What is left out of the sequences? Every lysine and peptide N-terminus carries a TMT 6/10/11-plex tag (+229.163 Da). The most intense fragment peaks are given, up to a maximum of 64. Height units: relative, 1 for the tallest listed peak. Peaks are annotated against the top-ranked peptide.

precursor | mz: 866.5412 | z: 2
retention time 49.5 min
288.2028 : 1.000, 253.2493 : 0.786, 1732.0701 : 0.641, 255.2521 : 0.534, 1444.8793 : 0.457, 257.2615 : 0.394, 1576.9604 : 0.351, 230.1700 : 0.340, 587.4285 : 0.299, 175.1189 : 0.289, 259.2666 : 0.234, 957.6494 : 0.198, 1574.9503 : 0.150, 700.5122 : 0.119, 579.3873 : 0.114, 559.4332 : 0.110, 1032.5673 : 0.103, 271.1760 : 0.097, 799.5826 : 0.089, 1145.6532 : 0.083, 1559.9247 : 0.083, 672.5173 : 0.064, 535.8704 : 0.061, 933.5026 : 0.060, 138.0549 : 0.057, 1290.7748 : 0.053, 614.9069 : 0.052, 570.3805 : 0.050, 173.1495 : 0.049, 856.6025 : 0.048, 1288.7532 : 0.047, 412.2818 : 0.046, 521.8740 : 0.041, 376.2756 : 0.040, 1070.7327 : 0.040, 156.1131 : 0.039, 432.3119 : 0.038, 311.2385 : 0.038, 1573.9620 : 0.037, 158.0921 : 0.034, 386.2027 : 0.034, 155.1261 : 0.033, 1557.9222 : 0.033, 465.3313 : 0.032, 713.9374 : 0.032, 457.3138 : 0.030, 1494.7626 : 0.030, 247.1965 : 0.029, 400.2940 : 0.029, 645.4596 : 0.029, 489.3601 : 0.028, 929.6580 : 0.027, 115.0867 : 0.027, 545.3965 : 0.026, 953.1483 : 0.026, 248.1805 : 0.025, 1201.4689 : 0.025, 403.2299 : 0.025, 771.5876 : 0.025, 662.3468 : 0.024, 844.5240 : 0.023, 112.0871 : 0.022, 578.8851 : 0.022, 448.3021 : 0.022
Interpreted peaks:
- 175.1189: y(1)+
- 288.2028: y(2)+
- 403.2299: y(3)+
- 662.3468: y(6)+
- 933.5026: y(9)+
- 1032.5673: y(10)+
- 1145.6532: y(11)+
- 587.4285: b(1)+
- 700.5122: b(2)+
- 799.5826: b(3)+
- 856.6025: b(4)+
- 957.6494: b(5)+
- 1070.7327: b(6)+
- 535.8704: b(6)++
- 579.3873: b(7)++
- 614.9069: b(8)++
- 1444.8793: b(10)+
- 158.0921: y(1)-NH3+
- 271.1760: y(2)-NH3+
- 386.2027: y(3)-NH3+
- 570.3805: b(7)-H2O++
- 713.9374: b(10)-H2O++
- 559.4332: a(1)+
- 672.5173: a(2)+
- 771.5876: a(3)+
- 929.6580: a(5)+
- 1732.0701: prec+
- 112.0871: immonium R-NH3
- 230.1700: intact tag
Assignment: KLVGTLSATDLR (high, 99%)
Calculated monoisotopic mass: 1731.0660 Da
Precursor error: +1.1 ppm
Matched intensity: 57%
Cleavages seen: 11 of 11
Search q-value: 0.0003
Species: Pisum sativum
Neutral mass: 1731.068 Da

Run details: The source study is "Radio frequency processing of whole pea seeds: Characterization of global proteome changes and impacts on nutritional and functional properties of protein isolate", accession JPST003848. The biological source of the sample is Lathyrus oleraceus subsp. oleraceus. Experimental condition: material: seed protein isolate. For digestion, trypsin was used. The instrument was Q Exactive.